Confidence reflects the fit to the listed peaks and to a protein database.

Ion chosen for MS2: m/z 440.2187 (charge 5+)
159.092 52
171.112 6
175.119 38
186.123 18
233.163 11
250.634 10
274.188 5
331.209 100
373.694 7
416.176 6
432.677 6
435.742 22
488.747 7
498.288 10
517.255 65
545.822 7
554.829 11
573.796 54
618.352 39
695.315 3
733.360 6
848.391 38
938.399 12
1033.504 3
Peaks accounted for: 175.119 -> y1 | 274.188 -> y2 | 331.209 -> y3 | 733.360 -> y6 | 848.391 -> y7 | 488.747 -> y8 2+ | 1033.504 -> y9 | 517.255 -> y9 2+ | 573.796 -> y10 2+ | 695.315 -> b6 | 938.399 -> b9 | 250.634 -> y4-NH3 2+ | 432.677 -> b8-NH3 2+ | 171.112 -> int(GI) | 186.123 -> int(GK) | 416.176 -> int(GKDD) | 159.092 -> imm. W
Putative peptide: NTDHLNADGIIGKDDTWGVR
Conf.: confident, 99%
Alternative assignments: nothing close
Molecular formula: C93H145N29O33
Error: +0.5 ppm
Bonds covered: 10 of 19
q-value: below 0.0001
Species: Pseudomonas putida
Neutral mass: 2196.057 Da
Residues whose order the peaks leave open: N1-N6, A7-G9, D15-W17

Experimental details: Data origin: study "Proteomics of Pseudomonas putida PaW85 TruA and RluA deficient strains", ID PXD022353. Sampled organism(s): Pseudomonas putida KT2440. Conditions of this sample: strain: PaW85 (KT2440 isogenic); material: whole cells; genotype: wild type; medium: M9 glucose + casamino acids; time: mid-log phase. For digestion, trypsin was used. Note that the instrument was LTQ Orbitrap XL.